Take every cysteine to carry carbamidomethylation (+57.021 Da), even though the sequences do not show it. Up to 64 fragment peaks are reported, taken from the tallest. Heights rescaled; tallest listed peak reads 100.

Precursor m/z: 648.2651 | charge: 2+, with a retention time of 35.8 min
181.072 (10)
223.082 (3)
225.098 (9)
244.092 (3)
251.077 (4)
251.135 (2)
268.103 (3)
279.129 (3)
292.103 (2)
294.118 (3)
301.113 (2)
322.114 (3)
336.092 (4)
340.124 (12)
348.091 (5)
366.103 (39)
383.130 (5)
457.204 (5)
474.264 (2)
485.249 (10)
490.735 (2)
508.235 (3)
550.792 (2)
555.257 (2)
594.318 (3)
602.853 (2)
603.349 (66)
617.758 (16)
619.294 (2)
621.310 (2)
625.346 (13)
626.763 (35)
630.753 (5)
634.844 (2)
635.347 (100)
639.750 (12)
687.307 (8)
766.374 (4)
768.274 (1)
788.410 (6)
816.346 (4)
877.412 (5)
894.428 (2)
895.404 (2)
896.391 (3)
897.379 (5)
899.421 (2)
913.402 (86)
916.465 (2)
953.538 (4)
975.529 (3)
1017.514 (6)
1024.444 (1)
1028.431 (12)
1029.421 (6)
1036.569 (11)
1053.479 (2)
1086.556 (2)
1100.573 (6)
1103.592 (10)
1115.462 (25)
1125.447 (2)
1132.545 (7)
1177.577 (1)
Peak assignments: y3 = 485.249, y5 = 687.307, y6 = 816.346, y7 = 913.402, y7++ = 457.204, y8 = 1028.431, y9 = 1115.462, b1 = 181.072, b2 = 268.103, b3 = 383.130, parent-NH3++ = 639.750
Possible sequences:
- [Carbamyl]-HSDPESDFYR (confidence 99%)
Monoisotopic mass: 1294.5214 Da
Share of listed intensity explained: 29%
Species: Homo sapiens
Order taken from the database: S6-D7, F8-R10

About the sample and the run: The sample was obtained from Homo sapiens. Experimental condition: strain: BT-474; material: cultured breast cancer cells; extract: full proteome, hydrophilic strong anion exchange fractionation; fraction: 21. Proteolysis: trypsin. Fragmentation: HCD.